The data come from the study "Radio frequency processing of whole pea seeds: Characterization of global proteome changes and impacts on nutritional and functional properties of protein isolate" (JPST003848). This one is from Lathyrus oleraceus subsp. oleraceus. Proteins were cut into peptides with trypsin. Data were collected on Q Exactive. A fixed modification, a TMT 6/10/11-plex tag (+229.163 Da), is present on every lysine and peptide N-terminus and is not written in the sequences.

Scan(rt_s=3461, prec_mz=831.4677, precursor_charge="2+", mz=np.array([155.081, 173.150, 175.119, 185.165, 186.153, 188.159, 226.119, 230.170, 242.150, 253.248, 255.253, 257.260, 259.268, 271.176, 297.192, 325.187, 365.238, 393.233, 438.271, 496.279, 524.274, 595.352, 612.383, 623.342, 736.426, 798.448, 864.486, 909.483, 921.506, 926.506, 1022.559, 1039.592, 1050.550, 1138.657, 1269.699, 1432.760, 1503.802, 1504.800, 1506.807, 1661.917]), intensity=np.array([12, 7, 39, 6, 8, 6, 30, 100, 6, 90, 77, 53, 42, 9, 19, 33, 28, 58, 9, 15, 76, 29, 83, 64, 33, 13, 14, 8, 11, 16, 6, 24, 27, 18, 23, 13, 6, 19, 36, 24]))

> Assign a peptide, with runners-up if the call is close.
1. YMVIQGEPGAVIR - 0.99

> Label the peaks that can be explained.
155.08 -> int PG; 175.12 -> y1; 226.12 -> int PGA; 230.17 -> cleaved tag; 242.15 -> int IQ; 271.18 -> y2-NH3; 325.19 -> int PGAV; 365.24 -> a1; 393.23 -> b1; 438.27 -> int PGAVI; 496.28 -> a2; 524.27 -> b2; 595.35 -> a3; 612.38 -> y6; 623.34 -> b3; 736.43 -> b4; 798.45 -> y8; 864.49 -> b5; 909.48 -> y9-NH3; 921.51 -> b6; 926.51 -> y9; 1022.56 -> y10-NH3; 1039.59 -> y10; 1050.55 -> b7; 1138.66 -> y11; 1269.70 -> y12; 1661.92 -> precursor

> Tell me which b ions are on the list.
b1, b2, b3, b4, b5, b6 and b7.

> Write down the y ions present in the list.
y1, y6, y8, y9, y10, y11 and y12.